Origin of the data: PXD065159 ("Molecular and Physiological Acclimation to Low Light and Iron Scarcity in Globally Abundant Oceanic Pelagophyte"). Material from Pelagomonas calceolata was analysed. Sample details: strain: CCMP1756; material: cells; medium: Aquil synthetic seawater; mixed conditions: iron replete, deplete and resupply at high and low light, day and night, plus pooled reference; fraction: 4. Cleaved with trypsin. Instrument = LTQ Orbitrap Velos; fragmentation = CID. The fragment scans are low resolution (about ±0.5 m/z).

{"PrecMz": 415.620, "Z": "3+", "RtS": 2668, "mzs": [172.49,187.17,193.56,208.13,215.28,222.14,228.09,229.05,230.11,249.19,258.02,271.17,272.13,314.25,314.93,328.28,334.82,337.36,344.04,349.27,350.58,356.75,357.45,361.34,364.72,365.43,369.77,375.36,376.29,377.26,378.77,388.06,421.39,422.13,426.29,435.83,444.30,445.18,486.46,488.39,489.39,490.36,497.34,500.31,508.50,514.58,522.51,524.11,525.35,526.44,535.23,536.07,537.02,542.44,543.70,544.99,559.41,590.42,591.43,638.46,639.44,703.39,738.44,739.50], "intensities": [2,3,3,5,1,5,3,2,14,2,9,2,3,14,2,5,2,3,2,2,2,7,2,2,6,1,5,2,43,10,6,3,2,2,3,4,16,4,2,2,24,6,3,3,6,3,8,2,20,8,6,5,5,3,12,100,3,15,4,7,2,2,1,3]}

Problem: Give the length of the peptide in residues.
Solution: The peptide has 7 residues.

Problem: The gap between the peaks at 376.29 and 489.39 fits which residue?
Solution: The residue mass of leucine or isoleucine (L/I) is 113.08, which matches the gap of 113.10.

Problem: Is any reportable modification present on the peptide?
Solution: Yes, this peptide has a TMT 6/10/11-plex tag on the N-terminus and a TMT 6/10/11-plex tag on K7.

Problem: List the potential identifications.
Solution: {"[+229.1629]-RGVLTLK[+229.1629]": "very high"}

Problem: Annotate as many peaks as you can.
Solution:
m/z 376.29: y1
m/z 489.39: y2
m/z 590.42: y3
m/z 703.39: y4
m/z 542.44: b3
m/z 525.35: b3-NH3
m/z 377.26: y1 iso1
m/z 490.36: y2 iso1
m/z 526.44: b3-NH3 iso1
m/z 591.43: y3 iso1

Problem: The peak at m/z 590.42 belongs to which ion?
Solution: Ion: y3. m/z: 590.42. Corresponds to the last 3 residues (TLK), charge 1+.

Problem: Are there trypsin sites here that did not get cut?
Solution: Cleavage was missed after R1, for a total of 1.

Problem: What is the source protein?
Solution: Actin (PECAL_3P16930, A0A8J2X2J8), residues 64 to 70.